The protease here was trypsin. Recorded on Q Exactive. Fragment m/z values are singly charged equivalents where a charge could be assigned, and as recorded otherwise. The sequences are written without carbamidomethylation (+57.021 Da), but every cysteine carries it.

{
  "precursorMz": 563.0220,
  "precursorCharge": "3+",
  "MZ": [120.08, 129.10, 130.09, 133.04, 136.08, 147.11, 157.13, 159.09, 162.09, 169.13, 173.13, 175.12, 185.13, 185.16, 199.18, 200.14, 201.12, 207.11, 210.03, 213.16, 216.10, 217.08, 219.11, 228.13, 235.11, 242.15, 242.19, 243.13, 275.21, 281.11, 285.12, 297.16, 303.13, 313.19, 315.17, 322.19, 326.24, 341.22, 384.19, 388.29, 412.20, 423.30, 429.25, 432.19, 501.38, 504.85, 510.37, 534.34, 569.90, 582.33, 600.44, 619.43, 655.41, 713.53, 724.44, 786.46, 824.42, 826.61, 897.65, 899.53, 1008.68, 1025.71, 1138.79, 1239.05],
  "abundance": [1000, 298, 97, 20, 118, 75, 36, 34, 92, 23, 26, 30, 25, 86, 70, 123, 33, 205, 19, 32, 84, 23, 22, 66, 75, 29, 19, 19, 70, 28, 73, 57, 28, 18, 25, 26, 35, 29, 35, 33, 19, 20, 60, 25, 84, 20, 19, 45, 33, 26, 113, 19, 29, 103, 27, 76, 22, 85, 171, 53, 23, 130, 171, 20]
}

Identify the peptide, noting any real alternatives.
FSNTVLQALLVLLKK - 99%

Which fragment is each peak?
Imm-F = 120.08; y1-H2O = 129.10; a2 = 207.11; y8 = 897.65; y10 = 1138.79; y9 = 1025.71; y5 = 600.44; y6 = 713.53; y1-NH3 = 130.09; internal VL-CO = 185.16; y7 = 826.61; internal NT = 216.10; y4 = 501.38; y1 = 147.11; b2 = 235.11; internal SNT-H2O = 285.12; y2 = 275.21; internal NTV-H2O = 297.16; internal AL-CO = 157.13; internal LLV = 326.24; y10++ = 569.90; y3 = 388.29; internal TV = 201.12; internal VL = 213.16; internal LQ = 242.15; internal VLQ = 341.22; internal SNT = 303.13; internal TV-CO = 173.13; internal NTV = 315.17; b4-H2O = 432.19; internal AL = 185.13; y9-NH3 = 1008.68; y9-NH3++ = 504.85; y11++ = 619.43; internal LK = 242.19; internal LQA = 313.19

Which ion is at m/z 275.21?
The signal at m/z 275.21 is annotated y2: the last 2 residues (KK), charge 1+.

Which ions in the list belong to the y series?
y1, y2, y3, y4, y5, y6, y7, y8, y9, y10 and y11.

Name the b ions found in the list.
b2.

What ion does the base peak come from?
The ion observed at m/z 120.08 is Imm-F. It represents the immonium ion of phenylalanine.